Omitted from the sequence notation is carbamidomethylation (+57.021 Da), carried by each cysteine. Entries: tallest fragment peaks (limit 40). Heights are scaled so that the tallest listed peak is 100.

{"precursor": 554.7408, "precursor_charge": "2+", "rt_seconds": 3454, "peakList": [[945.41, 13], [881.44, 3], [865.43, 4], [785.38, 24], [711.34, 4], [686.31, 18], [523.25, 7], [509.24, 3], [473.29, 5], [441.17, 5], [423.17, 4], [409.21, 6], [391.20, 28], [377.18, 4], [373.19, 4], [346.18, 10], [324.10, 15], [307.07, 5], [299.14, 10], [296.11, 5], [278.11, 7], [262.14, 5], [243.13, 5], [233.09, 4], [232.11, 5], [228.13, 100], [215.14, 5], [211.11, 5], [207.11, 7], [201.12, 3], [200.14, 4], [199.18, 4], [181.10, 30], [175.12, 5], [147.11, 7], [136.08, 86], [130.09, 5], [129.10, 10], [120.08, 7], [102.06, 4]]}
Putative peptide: YCVYNFDK
Probability: 0.99
Molecular formula: C51H69N11O15S | Theoretical neutral mass: 1107.4695 Da | Protein: CRAL-TRIO domain-containing protein (AXG93_3309s1280, A0A176W5Q4) | Protein positions: 149-156 | Species: Marchantia polymorpha | Measured neutral mass: 1107.467 Da
What each peak is:
120.08  F immonium
129.10  y1-18
130.09  y1-17
136.08  Y immonium
147.11  y1
262.14  y2
278.11  internal YN
296.11  a2
324.10  b2
377.18  internal VYN
391.20  y3-18
409.21  y3
423.17  b3
523.25  y4
686.31  y5
785.38  y6
945.41  y7

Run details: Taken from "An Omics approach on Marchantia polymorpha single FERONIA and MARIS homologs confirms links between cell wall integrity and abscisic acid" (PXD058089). Taxonomy: Marchantia polymorpha. Experimental condition: run type: fraction series; material: thallus with rhizoids; pooled conditions: Tak-1, Tak-2, Mpfer-1, Mpmri-1; extract: strong cation exchange fractionation; fraction: SCX fraction 6. Enzymatic digestion was performed using trypsin. Fragment spectra were generated by HCD and measured on Q Exactive Plus.